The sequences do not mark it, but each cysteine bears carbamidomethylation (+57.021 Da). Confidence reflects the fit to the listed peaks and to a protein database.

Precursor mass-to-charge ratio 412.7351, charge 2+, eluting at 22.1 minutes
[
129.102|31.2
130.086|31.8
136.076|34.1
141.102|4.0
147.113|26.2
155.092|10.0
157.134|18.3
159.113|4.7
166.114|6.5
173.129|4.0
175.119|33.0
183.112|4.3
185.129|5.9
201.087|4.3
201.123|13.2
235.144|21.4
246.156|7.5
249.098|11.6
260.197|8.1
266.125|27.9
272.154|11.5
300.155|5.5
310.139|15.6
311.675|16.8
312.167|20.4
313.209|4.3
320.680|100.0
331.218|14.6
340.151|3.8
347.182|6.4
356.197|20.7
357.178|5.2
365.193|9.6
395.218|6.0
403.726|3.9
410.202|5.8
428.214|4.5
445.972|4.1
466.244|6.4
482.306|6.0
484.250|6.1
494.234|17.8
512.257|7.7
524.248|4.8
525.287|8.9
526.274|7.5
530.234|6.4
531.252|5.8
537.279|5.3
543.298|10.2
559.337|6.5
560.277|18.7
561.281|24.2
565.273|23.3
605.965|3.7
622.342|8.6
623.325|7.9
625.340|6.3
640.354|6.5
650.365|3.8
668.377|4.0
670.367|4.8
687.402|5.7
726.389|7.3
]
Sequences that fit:
1) HQVEALK, 0.99
Modified residues: none
Molecular formula: C36H61N11O11
Monoisotopic mass: 823.4552 Da
Precursor mass error: +0.5 ppm
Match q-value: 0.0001
Protein: Transmembrane and coiled-coil domain-containing protein 3 (TMCO3, Q6UWJ1)
Protein positions: 162-168
Neutral mass: 823.456 Da
Order not shown by the fragments: none
What each peak is:
| m/z | ion |
|---|---|
| 129.102 | y1-H2O |
| 130.086 | y1-NH3 |
| 147.113 | y1 |
| 249.098 | b2-NH3 |
| 260.197 | y2 |
| 266.125 | b2 |
| 300.155 | internal VEA |
| 347.182 | b3-H2O |
| 357.178 | internal QVE |
| 365.193 | b3 |
| 403.726 | prec-H2O++ |
| 428.214 | internal QVEA |
| 494.234 | b4 |
| 537.279 | a5 |
| 565.273 | b5 |
| 687.402 | y6 |

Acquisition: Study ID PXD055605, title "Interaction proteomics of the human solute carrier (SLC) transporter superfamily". The specimen is from Homo sapiens. Affinity purification–mass spectrometry map of protein interactors for about 400 human solute carrier transporters, each expressed as a doxycycline-inducible strep-HA-tagged bait in HEK 293 cells. This subset holds two biological replicate pulldowns of a single bait, SLC15A3. Proteins were digested with trypsin. Mass spectrometer Q Exactive, fragmentation HCD.